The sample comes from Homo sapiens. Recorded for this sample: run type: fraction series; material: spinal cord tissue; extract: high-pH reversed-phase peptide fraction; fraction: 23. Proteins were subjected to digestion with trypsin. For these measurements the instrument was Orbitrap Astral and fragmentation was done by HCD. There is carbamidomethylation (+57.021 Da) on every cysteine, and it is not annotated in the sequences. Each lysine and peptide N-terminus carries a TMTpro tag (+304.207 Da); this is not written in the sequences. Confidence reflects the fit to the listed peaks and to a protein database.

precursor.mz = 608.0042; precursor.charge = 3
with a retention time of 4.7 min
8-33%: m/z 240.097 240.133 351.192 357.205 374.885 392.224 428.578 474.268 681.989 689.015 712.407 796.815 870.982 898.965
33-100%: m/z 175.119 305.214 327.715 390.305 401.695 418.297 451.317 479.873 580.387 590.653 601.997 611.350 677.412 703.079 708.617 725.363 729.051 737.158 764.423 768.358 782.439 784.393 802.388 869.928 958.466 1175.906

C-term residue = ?
K, lysine.

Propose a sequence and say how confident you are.
1. IYGGSVTGATCK	99%

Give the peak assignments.
451.317 y1; 611.350 y2; 712.407 y3; 392.224 y4++; 418.297 b1; 782.439 b5; 764.423 b5-H2O; 390.305 a1; 601.997 parent-H2O+++; 305.214 cleaved tag

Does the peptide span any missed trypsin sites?
No site was missed.